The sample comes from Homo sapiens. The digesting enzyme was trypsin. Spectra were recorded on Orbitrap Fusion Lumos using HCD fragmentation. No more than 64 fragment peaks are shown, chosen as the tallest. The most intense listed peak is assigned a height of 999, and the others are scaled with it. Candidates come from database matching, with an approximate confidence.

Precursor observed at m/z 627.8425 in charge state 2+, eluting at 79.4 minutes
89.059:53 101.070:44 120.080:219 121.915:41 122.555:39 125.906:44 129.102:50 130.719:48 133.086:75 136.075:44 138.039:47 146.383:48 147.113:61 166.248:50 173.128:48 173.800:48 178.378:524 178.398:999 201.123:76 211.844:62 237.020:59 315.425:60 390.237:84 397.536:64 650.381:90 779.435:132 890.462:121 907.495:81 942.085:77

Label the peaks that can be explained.
y1 +K = 147.113 | y4 +TAA = 390.237 | y6 +FL = 650.381 | y7 +E = 779.435 | y8 +Q = 907.495 | b2 +IS = 201.123 | y1-H2O = 129.102 | y8-NH3 = 890.462 | a2 = 173.128 | imm. Q = 101.070 | imm. F = 120.080

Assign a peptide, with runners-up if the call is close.
#1 ISFQEFLTAAK - 99%

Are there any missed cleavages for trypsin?
None.

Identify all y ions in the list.
y1, y4, y6, y7 and y8.

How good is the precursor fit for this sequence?
Using the theoretical m/z of 627.8401, one obtains an error of +3.9 ppm.